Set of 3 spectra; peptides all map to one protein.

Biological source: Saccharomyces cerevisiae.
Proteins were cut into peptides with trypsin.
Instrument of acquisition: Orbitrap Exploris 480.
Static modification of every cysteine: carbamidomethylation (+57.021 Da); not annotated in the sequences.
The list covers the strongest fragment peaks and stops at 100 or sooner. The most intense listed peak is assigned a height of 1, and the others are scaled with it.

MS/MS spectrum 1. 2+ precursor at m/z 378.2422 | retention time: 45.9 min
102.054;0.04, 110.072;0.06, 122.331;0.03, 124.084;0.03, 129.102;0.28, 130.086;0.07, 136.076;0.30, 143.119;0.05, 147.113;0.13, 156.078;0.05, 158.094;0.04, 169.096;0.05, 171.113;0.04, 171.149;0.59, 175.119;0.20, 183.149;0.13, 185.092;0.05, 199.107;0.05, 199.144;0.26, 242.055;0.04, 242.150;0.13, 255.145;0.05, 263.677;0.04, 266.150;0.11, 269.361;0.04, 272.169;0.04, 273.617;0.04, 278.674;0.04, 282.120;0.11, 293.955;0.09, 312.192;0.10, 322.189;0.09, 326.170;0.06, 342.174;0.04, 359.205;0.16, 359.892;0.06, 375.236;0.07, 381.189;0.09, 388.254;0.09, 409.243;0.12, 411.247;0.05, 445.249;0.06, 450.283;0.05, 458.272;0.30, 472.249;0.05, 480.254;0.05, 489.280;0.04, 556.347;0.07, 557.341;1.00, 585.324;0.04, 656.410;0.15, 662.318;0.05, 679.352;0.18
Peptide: VVVVSPR (very high)
Matched peaks: 175.119 y1, 272.169 y2, 359.205 y3, 458.272 y4, 557.341 y5, 656.410 y6, 199.144 b2, 158.094 y1-NH3, 255.145 y2-NH3, 342.174 y3-NH3, 171.149 a2, 185.092 SP internal

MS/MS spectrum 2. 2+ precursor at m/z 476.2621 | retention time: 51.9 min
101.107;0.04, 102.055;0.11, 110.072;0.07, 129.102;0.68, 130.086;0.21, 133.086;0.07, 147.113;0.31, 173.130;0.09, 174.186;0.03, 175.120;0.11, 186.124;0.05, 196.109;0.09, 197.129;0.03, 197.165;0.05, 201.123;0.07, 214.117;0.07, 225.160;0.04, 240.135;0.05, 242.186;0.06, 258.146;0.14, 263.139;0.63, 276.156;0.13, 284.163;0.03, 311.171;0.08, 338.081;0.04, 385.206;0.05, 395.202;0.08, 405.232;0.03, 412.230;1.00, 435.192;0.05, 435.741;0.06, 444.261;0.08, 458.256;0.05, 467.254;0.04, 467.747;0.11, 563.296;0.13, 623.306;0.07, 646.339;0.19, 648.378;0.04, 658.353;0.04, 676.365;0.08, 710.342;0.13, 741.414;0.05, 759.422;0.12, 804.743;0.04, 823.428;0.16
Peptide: KIM[Oxidation]SSIEK (very high)
Matched peaks: 147.113 y1, 276.156 y2, 710.342 y6, 823.428 y7, 242.186 b2, 563.296 b5, 676.365 b6, 129.102 y1-H2O, 130.086 y1-NH3, 258.146 y2-H2O, 458.256 y4-H2O, 646.339 y6-CH4SO, 759.422 y7-CH4SO, 225.160 b2-NH3, 658.353 b6-H2O, 741.414 b7-CH4SO, 101.107 a1, 648.378 a6, 444.261 precursor-CH4SO++, 467.254 precursor-H2O++, 467.747 precursor-NH3++, 435.192 IM[Oxidation]SS internal, 102.055 Imm-E

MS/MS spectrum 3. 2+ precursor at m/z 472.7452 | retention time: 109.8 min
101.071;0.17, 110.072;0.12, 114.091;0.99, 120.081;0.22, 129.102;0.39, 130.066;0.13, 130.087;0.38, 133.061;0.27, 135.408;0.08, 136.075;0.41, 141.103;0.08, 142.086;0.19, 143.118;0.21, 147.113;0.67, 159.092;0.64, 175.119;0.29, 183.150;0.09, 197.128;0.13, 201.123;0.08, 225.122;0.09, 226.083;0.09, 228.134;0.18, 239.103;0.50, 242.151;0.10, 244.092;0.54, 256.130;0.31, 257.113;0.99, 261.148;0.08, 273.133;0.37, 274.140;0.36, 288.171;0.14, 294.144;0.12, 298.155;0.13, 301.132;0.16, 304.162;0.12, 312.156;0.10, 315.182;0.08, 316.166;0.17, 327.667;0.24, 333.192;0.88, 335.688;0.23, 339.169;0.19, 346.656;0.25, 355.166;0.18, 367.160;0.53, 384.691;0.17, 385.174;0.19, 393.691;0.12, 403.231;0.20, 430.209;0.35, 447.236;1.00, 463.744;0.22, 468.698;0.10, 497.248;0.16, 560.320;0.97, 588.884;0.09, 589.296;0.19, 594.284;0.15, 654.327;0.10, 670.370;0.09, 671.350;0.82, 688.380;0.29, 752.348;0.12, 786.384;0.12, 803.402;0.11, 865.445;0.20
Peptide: [Formyl]-IDQLNWK (high)
Matched peaks: 147.113 y1, 333.192 y2, 447.236 y3, 560.320 y4, 688.380 y5, 803.402 y6, 142.086 b1, 257.113 b2, 385.174 b3, 129.102 y1-H2O, 130.087 y1-NH3, 315.182 y2-H2O, 316.166 y2-NH3, 430.209 y3-NH3, 671.350 y5-NH3, 786.384 y6-NH3, 393.691 y6-NH3++, 239.103 b2-H2O, 367.160 b3-H2O, 594.284 b5-H2O, 114.091 a1, 463.744 precursor-H2O++, 228.134 LN internal, 242.151 QL internal, 244.092 DQ internal, 273.133 NW-CO internal, 301.132 NW internal, 101.071 Imm-Q, 159.092 Imm-W

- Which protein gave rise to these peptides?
  External NADH-ubiquinone oxidoreductase 1, mitochondrial (NDE1, P40215).

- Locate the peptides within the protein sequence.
  VVVVSPR (138-144), KIMSSIEK (253-260), IDQLNWK (456-462).

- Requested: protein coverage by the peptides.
  The covered part amounts to 22 of 560 residues (4%).